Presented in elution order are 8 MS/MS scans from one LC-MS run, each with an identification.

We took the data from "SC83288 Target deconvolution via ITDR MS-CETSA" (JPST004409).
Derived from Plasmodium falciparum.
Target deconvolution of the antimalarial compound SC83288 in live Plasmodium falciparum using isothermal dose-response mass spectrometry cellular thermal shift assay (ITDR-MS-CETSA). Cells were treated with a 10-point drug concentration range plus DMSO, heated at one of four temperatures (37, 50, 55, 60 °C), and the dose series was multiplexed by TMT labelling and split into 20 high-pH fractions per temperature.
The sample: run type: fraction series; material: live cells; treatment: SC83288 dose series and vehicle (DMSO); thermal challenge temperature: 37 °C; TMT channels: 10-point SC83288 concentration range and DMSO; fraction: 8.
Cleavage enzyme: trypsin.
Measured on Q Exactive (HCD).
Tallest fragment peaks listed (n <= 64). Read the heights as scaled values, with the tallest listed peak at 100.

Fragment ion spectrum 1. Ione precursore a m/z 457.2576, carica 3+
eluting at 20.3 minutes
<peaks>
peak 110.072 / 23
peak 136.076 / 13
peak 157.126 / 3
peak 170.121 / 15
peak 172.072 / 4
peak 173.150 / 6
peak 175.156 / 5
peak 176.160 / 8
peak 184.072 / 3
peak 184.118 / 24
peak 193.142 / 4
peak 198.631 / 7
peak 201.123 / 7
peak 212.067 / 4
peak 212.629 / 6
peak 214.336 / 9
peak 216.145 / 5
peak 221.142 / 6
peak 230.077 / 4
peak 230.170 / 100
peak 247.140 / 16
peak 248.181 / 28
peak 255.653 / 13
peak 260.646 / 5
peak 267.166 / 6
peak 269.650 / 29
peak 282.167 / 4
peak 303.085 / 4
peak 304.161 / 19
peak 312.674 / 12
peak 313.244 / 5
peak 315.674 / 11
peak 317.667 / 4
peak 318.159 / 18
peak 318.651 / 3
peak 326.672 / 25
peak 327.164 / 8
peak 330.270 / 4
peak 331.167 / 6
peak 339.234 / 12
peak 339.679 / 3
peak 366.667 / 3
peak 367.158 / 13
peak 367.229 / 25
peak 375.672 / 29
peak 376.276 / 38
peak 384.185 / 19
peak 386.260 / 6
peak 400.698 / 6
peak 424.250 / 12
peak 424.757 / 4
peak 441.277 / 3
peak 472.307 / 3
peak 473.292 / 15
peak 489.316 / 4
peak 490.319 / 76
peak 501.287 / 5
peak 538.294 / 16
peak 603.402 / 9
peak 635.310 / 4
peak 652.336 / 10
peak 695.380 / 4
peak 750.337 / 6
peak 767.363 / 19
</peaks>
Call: (tmt)-HGNNDINK(tmt)
P(correct): 99%
Alternative assignments: nothing close
Formula: C52[13C]8H98N16[15N]2O18
Monoisotopic mass: 1368.7516 Da
Error: -0.4 ppm
Explained intensity: 65%
Protein: Erythrocyte membrane-associated antigen (Q9GVB0)
Location: 41-48
Measured neutral mass: 1368.751 Da
Fragment annotation:
ion	m/z
imm. H	110.072
internal GN	172.072
b1++	184.118
b2++	212.629
internal ND	230.077
tag ion	230.170
b3-H2O++	260.646
b3++	269.650
b4-H2O++	317.667
b4-NH3++	318.159
b4++	326.672
a1	339.234
b1	367.229
b5-NH3++	375.672
y1	376.276
b5++	384.185
b2	424.250
y2-H2O	472.307
y2-NH3	473.292
y2	490.319
b3	538.294
y3	603.402
b4-NH3	635.310
b4	652.336
b5-NH3	750.337
b5	767.363

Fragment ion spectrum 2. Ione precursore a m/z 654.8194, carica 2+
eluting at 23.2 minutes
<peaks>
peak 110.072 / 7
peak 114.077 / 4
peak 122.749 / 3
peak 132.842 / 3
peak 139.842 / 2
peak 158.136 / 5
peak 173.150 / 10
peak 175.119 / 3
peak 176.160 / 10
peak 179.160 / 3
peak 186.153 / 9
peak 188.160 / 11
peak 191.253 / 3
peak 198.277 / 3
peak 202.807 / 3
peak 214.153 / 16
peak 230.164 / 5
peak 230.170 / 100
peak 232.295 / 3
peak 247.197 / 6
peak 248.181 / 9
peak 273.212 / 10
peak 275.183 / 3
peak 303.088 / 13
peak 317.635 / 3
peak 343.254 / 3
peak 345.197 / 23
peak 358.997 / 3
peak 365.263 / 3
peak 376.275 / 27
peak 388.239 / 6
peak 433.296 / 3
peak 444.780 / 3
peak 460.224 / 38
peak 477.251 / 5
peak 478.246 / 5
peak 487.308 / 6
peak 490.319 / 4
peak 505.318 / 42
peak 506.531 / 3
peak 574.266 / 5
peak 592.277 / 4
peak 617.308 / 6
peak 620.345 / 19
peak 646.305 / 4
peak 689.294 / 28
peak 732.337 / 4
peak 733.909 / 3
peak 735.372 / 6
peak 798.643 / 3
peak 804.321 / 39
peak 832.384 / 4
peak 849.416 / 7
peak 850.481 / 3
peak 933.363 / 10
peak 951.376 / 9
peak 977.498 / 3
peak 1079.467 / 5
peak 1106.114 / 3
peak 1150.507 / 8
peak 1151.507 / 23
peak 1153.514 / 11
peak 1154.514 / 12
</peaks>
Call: (tmt)-DDNDDEK(tmt)
P(correct): 95%
Alternative assignments: nothing close
Formula: C47[13C]8H87N11[15N]2O23
Monoisotopic mass: 1307.6247 Da
Error: -0.3 ppm
Explained intensity: 56%
Measured neutral mass: 1307.624 Da
Fragment annotation:
ion	m/z
tag ion	230.170
b1	345.197
y1	376.275
b2	460.224
y2-H2O	487.308
y2	505.318
b3	574.266
y3	620.345
p-NH3++	646.305
b4	689.294
y4	735.372
b5	804.321
y5-NH3	832.384
y5	849.416
b6	933.363

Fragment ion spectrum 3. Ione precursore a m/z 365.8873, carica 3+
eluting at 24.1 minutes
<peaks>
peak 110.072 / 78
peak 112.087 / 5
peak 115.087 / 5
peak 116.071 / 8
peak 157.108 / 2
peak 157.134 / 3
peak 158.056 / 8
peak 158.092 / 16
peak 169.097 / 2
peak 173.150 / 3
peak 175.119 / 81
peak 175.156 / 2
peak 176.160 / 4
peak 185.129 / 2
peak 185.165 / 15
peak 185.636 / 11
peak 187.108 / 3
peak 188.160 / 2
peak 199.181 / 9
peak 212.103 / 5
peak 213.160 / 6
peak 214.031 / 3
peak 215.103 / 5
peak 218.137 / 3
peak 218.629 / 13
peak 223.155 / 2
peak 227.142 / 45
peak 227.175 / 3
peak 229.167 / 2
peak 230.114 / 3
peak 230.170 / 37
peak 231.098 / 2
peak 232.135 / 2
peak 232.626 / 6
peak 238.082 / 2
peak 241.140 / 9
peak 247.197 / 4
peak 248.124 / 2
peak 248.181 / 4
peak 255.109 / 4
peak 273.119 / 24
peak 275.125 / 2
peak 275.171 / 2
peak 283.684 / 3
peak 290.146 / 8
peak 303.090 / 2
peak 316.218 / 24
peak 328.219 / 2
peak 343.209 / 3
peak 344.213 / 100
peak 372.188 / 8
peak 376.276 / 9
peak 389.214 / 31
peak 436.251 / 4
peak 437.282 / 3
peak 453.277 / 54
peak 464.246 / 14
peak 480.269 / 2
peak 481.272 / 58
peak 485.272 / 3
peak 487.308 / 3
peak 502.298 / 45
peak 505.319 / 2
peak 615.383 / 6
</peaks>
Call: (tmt)-NHIIVDR
P(correct): 95%
Alternative assignments: nothing close
Formula: C45[13C]4H83N14[15N]O13
Monoisotopic mass: 1094.6399 Da
Error: +0.1 ppm
Explained intensity: 78%
Protein: Ubiquitin-related modifier 1 homolog (PF3D7_1138100, Q8IHY3)
Location: 45-51
Measured neutral mass: 1094.640 Da
Fragment annotation:
ion	m/z
imm. H	110.072
imm. R-NH3	112.087
y1-H2O	157.108
y1-NH3	158.092
y1	175.119
internal IV-CO	185.165
internal VD-CO	187.108
internal II-CO	199.181
internal IV	213.160
internal VD	215.103
internal II	227.175
tag ion	230.170
b2-H2O++	232.135
b2-NH3++	232.626
b2++	241.140
y2-NH3	273.119
y2	290.146
a1	316.218
b1	344.213
y3-NH3	372.188
y3	389.214
a2	453.277
b2-NH3	464.246
b2	481.272
y4-NH3	485.272
y4	502.298
y5	615.383

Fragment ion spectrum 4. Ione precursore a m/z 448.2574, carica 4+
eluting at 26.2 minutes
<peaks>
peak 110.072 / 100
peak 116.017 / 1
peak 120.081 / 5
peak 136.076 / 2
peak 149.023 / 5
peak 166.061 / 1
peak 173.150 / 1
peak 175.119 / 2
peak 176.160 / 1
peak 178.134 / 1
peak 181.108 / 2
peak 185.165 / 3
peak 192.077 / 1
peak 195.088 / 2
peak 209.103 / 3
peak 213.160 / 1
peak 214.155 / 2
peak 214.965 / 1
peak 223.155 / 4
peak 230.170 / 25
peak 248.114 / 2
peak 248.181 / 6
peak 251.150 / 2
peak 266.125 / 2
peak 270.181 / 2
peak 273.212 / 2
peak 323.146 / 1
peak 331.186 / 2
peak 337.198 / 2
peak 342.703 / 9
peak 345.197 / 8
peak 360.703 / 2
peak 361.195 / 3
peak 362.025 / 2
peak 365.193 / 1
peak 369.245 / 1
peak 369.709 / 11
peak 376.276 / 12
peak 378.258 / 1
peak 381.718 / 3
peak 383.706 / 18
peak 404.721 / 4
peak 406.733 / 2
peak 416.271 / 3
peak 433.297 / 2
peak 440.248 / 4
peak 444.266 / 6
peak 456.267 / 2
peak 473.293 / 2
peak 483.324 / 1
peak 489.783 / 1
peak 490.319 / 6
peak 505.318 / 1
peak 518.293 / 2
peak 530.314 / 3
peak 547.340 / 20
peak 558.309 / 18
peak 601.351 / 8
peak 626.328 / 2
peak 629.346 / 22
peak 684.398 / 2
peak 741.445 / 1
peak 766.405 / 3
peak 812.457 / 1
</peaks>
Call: (tmt)-DVNAHIVGAHGNK(tmt)
P(correct): 99%
Alternative assignments: nothing close
Formula: C72[13C]8H130N22[15N]2O22
Monoisotopic mass: 1789.0001 Da
Error: +0.2 ppm
Explained intensity: 84%
Measured neutral mass: 1789.000 Da
Fragment annotation:
ion	m/z
imm. H	110.072
internal AH-CO	181.108
internal IV-CO	185.165
internal HG	195.088
internal AH	209.103
internal IV	213.160
internal HI-CO	223.155
tag ion	230.170
internal HI	251.150
internal GAH	266.125
internal IVG	270.181
internal NAH	323.146
y4++	342.703
b1	345.197
internal VGAH	365.193
y5-NH3++	369.709
y1	376.276
b5++	383.706
y6++	406.733
a2	416.271
b6++	440.248
b2	444.266
y7++	456.267
y2-NH3	473.293
b7++	489.783
y2	490.319
b8++	518.293
a3	530.314
y3	547.340
b3	558.309
a4	601.351
b4	629.346
y4	684.398
b5	766.405
y6	812.457

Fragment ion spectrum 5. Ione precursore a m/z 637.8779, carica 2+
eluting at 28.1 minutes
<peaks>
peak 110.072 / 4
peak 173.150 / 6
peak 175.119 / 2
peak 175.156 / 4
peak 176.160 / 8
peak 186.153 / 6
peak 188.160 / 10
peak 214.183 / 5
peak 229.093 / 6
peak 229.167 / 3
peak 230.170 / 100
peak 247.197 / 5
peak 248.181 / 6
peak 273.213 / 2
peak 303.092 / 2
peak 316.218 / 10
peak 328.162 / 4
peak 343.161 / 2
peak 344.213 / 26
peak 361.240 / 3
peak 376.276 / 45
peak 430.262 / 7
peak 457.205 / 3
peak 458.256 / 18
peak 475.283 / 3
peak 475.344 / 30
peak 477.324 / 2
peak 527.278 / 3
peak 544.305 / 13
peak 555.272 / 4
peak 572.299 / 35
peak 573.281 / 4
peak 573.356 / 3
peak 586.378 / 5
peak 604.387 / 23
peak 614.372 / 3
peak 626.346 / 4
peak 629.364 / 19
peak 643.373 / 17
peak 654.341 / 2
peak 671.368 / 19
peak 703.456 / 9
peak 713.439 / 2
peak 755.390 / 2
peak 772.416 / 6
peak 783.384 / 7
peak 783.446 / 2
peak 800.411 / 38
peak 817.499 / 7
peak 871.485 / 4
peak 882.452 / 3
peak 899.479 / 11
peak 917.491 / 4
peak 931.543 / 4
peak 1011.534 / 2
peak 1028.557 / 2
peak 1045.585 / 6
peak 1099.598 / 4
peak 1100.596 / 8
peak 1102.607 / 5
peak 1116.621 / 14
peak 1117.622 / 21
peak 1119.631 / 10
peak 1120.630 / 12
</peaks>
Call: (tmt)-NNNVEVK(tmt)
P(correct): 90%
Alternative assignments: nothing close
Formula: C49[13C]8H97N13[15N]2O17
Monoisotopic mass: 1273.7396 Da
Error: +1.3 ppm
Explained intensity: 72%
Protein: Thymidylate kinase (TMK, Q8I4S1)
Location: 34-40
Measured neutral mass: 1273.741 Da
Fragment annotation:
ion	m/z
internal NN	229.093
tag ion	230.170
a1	316.218
internal NNV	328.162
internal NVE	343.161
b1	344.213
y1	376.276
a2	430.262
internal NNVE	457.205
b2	458.256
y2	475.344
a3	544.305
b3-NH3	555.272
b3	572.299
y3-H2O	586.378
y3	604.387
p-NH3++	629.364
a4	643.373
b4-NH3	654.341
b4	671.368
y4	703.456
a5	772.416
b5-NH3	783.384
b5	800.411
y5	817.499
a6	871.485
b6-NH3	882.452
b6	899.479
y6	931.543

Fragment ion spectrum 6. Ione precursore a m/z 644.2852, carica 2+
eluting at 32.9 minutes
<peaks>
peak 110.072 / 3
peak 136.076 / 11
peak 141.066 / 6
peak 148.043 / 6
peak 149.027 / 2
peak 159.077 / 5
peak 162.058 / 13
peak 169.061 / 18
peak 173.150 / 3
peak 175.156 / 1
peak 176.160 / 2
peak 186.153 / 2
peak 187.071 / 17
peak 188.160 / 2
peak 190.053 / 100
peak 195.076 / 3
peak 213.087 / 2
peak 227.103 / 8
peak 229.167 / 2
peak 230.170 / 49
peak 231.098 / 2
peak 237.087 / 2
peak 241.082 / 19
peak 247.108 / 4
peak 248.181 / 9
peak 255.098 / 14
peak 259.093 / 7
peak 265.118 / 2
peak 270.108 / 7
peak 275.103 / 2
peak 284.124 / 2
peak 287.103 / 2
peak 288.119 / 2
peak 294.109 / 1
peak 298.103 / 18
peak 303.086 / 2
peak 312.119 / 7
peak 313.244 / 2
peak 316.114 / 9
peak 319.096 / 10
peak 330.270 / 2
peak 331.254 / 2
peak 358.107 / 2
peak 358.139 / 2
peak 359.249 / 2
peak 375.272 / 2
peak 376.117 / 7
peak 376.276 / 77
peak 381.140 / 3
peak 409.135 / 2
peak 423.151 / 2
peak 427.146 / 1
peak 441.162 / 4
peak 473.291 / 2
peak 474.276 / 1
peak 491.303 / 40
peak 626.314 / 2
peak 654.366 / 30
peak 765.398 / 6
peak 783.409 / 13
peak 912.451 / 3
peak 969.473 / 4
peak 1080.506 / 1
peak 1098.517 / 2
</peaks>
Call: (ac)-M(ox)EGEEYDK(tmt)
P(correct): 99%
Alternative assignments: nothing close
Formula: C51[13C]4H83N10[15N]O22S
Monoisotopic mass: 1286.5539 Da
Error: +1.5 ppm
Explained intensity: 84%
Protein: GMP synthase [glutamine-hydrolyzing] (GMPS, Q8IJR9)
Location: 1-8
Measured neutral mass: 1286.556 Da
Fragment annotation:
ion	m/z
imm. Y	136.076
internal EG-CO	159.077
a1	162.058
internal EG-H2O	169.061
internal EG	187.071
b1	190.053
tag ion	230.170
internal EE-CO	231.098
internal EE-H2O	241.082
b2-CH4SO	255.098
internal EE	259.093
internal EGE-H2O	298.103
b3-CH4SO	312.119
internal EGE	316.114
b2	319.096
b3-H2O	358.107
y1-NH3	359.249
b3	376.117
y1	376.276
b4-CH4SO	441.162
y2-H2O	473.291
y2-NH3	474.276
y2	491.303
y3	654.366
y4-H2O	765.398
y4	783.409
y5	912.451
y6	969.473
y7-H2O	1080.506
y7	1098.517

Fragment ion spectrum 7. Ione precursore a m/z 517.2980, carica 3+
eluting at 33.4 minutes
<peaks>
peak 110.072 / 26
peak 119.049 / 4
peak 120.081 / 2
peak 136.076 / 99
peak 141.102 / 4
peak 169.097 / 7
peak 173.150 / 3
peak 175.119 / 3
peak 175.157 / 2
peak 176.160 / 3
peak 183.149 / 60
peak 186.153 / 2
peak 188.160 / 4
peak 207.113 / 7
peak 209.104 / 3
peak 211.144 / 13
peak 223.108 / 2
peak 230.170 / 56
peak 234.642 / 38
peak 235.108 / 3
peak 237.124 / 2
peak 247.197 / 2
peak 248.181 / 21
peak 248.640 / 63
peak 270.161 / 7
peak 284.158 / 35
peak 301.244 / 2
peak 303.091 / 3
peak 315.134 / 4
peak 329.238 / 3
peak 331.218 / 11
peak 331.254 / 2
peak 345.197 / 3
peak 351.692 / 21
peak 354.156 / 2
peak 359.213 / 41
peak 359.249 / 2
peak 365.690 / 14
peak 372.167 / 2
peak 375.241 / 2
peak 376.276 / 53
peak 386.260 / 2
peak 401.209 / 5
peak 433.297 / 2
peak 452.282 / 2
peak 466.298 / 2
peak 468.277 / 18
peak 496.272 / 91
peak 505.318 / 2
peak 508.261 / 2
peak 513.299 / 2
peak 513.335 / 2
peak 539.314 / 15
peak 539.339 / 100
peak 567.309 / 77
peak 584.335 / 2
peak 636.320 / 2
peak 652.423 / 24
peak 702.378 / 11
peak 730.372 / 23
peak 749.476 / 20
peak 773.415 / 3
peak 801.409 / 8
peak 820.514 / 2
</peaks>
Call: (tmt)-EHAYAPIYK(tmt)
P(correct): 99%
Alternative assignments: nothing close
Formula: C68[13C]8H114N14[15N]2O18
Monoisotopic mass: 1548.8706 Da
Error: +1.0 ppm
Explained intensity: 85%
Protein: Inositol-3-phosphate synthase 1 (INO1, Q8I3Y8)
Location: 139-147
Measured neutral mass: 1548.872 Da
Fragment annotation:
ion	m/z
imm. H	110.072
imm. Y	136.076
internal AP-CO	141.102
internal AP	169.097
internal PI-CO	183.149
internal AY-CO	207.113
internal HA	209.104
internal PI	211.144
tag ion	230.170
internal AY	235.108
b2++	248.640
b3++	284.158
a1	331.218
b1	359.213
y1-NH3	359.249
b4++	365.690
internal HAY	372.167
y4++	375.241
y1	376.276
b5++	401.209
a2	468.277
b2	496.272
a3	539.314
y2	539.339
b3	567.309
y3	652.423
a4	702.378
b4	730.372
y4	749.476
a5	773.415
b5	801.409
y5	820.514

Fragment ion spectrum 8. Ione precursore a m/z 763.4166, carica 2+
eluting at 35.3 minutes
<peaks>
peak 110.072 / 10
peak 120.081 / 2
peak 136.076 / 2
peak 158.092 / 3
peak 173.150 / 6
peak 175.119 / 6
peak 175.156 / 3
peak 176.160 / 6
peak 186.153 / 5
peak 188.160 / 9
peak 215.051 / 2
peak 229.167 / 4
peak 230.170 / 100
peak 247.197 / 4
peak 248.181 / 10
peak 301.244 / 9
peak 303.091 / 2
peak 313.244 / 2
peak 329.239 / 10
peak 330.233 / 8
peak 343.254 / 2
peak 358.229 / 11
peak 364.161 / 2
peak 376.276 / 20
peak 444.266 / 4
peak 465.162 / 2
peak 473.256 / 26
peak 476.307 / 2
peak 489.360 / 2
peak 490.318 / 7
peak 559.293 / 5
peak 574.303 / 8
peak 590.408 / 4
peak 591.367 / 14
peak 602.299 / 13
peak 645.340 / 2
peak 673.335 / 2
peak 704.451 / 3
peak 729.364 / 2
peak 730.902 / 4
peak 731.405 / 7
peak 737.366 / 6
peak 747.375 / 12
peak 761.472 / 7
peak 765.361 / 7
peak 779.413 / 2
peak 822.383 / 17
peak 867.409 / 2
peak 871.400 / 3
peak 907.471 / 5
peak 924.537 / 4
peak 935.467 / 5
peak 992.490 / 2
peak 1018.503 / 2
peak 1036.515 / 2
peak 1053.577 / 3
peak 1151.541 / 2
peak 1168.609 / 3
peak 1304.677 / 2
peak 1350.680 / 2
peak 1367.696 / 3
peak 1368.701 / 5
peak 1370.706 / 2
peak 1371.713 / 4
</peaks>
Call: (tmt)-QDEYGITNK(tmt)
P(correct): 99%
Alternative assignments: nothing close
Formula: C61[13C]8H110N14[15N]2O22
Monoisotopic mass: 1524.8190 Da
Error: -0.2 ppm
Explained intensity: 62%
Protein: Splicing factor 3B subunit 3, putative (PF3D7_1234800, Q8I574)
Location: 1177-1185
Measured neutral mass: 1524.819 Da
Fragment annotation:
ion	m/z
imm. Y	136.076
tag ion	230.170
a1	330.233
b1	358.229
y1	376.276
internal DEYG	465.162
b2	473.256
y2	490.318
a3	574.303
y3	591.367
b3	602.299
y4	704.451
a4	737.366
y5	761.472
b4	765.361
b5	822.383
a6	907.471
y6	924.537
b6	935.467
b7-H2O	1018.503
b7	1036.515
y7	1053.577
y8	1168.609